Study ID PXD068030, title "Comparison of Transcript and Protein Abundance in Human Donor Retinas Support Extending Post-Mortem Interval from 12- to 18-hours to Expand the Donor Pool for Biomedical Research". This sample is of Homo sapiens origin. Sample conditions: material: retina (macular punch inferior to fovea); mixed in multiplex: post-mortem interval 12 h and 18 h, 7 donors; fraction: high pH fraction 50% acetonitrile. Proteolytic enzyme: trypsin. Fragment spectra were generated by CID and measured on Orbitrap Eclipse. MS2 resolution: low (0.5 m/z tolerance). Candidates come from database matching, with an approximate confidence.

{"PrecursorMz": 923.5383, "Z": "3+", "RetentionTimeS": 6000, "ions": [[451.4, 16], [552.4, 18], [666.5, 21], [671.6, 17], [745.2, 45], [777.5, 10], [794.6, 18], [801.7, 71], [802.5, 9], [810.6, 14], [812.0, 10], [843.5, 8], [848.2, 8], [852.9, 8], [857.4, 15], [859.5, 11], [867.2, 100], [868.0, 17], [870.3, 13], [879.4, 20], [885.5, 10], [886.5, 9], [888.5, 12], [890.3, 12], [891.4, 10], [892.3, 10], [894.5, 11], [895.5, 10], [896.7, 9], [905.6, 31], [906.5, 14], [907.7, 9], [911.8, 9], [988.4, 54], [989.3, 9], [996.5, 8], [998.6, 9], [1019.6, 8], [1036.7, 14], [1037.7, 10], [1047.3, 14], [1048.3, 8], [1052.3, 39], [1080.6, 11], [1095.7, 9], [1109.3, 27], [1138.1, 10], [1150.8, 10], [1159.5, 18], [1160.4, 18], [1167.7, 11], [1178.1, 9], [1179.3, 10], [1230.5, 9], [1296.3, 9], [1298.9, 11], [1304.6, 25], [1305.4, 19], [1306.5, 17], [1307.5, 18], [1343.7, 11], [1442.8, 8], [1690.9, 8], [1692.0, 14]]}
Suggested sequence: (tmtpro)-FNK(tmtpro)PFVFLMIEQNTK(tmtpro), probability 99%
Calculated monoisotopic mass: 2767.5917 Da
Bond coverage: 11 of 14
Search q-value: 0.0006
Neutral mass: 2767.593 Da
Residues whose order the peaks leave open: N2-K3, F5-V6, I10-E11
Peak identities: 451.4 [y1] | 552.4 [y2] | 666.5 [y3] | 671.6 [b6++] | 745.2 [b7++] | 777.5 [y4-NH3] | 794.6 [y4] | 801.7 [b8++] | 867.2 [b9++] | 905.6 [y5-H2O] | 906.5 [y5-H2O isotope] | 988.4 [b11++] | 998.6 [b3] | 1019.6 [y6-NH3] | 1036.7 [y6] | 1037.7 [y6 isotope] | 1052.3 [b12++] | 1095.7 [b4] | 1109.3 [b13++] | 1159.5 [y14++] | 1167.7 [y7]